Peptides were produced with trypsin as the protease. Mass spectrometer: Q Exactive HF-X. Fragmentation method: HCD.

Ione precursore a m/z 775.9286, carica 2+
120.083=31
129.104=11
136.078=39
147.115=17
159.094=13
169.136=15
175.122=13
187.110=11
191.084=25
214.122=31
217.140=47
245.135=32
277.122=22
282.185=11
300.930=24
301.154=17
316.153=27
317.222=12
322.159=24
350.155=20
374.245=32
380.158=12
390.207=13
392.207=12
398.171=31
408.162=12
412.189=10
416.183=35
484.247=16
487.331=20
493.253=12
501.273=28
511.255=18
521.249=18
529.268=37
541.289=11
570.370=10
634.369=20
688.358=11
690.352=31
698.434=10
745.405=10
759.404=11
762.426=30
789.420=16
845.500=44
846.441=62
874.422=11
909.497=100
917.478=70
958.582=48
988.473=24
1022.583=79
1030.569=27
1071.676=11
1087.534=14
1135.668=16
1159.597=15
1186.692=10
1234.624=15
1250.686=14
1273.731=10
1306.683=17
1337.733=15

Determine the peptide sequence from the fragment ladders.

From precursor m/z 775.9286 and charge 2+, the neutral mass comes to 1549.843 Da.

The y-ion series, read from the C-terminus, with a start of 19.018 (water plus a proton):
y1 147.115: +128.097 = K
y3 317.222: +170.107 = maybe A + V, or G + L/I; order not shown
y4 374.245: +57.023 = G
y5 487.331: +113.086 = L/I
y6 634.369: +147.038 = M(+15.99)
y7 762.426: +128.057 = Q
y8 909.497: +147.071 = F
y9 1022.583: +113.086 = L/I
y10 1135.668: +113.085 = L/I
y11 1250.686: +115.018 = D
y12 1337.733: +87.047 = S
Taking the last y ion from MH+ leaves 213.12 = maybe G + R, or N + V; order not shown

Take a proton (1.007) as the start and read the b series from the N-terminus:
b? 214.122: +213.115 = maybe G + R, or N + V; order not shown
b? 301.154: +87.032 = S
b? 416.183: +115.029 = D
b? 529.268: +113.085 = L/I
b? 789.420: +260.152 = maybe F + L/I; order not shown
b? 917.478: +128.058 = Q
b? 1234.624: +317.146 = residues left unassigned
Step from the last b ion to MH+ less water: 298.22 = residues left unassigned

Together the steps give <gap 213.115>SDLLFQM[Oxidation]LG<gap 170.107>K, with each open stretch written as its mass. L = Leu or Ile.

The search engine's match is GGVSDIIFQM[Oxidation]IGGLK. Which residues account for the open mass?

GGV accounts for the 213.115 gap (calc. 213.111).
GL accounts for the 170.107 gap (calc. 170.106).
Peptide mass: 1549.817 Da (calculated).

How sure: very high, 99%
Annotation:
- 147.115: y1
- 317.222: y3
- 374.245: y4
- 487.331: y5
- 634.369: y6
- 762.426: y7
- 909.497: y8
- 1022.583: y9
- 1135.668: y10
- 1250.686: y11
- 1337.733: y12
- 214.122: b3
- 301.154: b4
- 416.183: b5
- 529.268: b6
- 789.420: b8
- 917.478: b9
- 1234.624: b12
- 129.104: y1-H2O
- 570.370: y6-CH4SO
- 745.405: y7-NH3
- 845.500: y8-CH4SO
- 958.582: y9-CH4SO
- 1071.676: y10-CH4SO
- 1186.692: y11-CH4SO
- 1273.731: y12-CH4SO
- 398.171: b5-H2O
- 511.255: b6-H2O
- 1159.597: b11-H2O
- 501.273: a6
- 187.110: internal VS
- 316.153: internal SDI
- 120.083: immonium F
Probable co-eluting peptide: IMFEIAGVSEEVAR [z=2] - y1 175.122, b2 245.135, b3 392.207, b4 521.249, y6 690.352, y8 846.441, y10 1030.569, y12 1306.683